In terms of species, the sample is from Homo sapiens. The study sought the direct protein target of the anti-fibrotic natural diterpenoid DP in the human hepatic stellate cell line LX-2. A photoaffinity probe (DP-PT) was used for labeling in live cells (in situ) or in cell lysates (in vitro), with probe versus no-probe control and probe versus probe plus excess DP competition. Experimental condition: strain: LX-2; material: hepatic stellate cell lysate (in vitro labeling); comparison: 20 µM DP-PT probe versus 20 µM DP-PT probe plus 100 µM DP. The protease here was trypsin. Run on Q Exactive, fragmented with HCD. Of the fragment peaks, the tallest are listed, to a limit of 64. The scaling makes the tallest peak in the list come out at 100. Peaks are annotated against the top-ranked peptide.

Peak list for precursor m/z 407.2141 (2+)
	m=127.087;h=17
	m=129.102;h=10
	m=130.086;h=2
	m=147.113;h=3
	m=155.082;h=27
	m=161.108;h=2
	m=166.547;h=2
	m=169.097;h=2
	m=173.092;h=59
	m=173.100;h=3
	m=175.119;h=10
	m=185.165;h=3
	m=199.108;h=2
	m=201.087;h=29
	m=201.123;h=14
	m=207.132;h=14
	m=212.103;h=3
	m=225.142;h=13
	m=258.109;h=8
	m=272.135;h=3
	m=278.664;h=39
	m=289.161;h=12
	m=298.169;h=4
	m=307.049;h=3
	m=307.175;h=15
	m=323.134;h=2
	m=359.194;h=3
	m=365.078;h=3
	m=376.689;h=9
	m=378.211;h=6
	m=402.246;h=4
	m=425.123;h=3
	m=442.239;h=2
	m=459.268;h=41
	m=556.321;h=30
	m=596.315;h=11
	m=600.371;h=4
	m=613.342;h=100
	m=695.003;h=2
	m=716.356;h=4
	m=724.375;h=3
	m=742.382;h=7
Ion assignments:
613.342 → y6
173.092 → a2
459.268 → y4
278.664 → y5++
556.321 → y5
201.087 → b2
155.082 → int(GP)
127.087 → int(GP-CO)
307.175 → y6++
289.161 → y2
596.315 → y6-NH3
175.119 → y1
258.109 → b3
742.382 → y7
402.246 → y3
272.135 → y2-NH3
724.375 → y7-H2O
212.103 → int(GPG)
442.239 → y4-NH3
Peptide call: AEGPGLNR - near certain
Mods: none | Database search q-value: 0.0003 | From protein: Filamin-C (FLNC, Q14315) | Residues: 872-879 | Measured neutral mass: 812.414 Da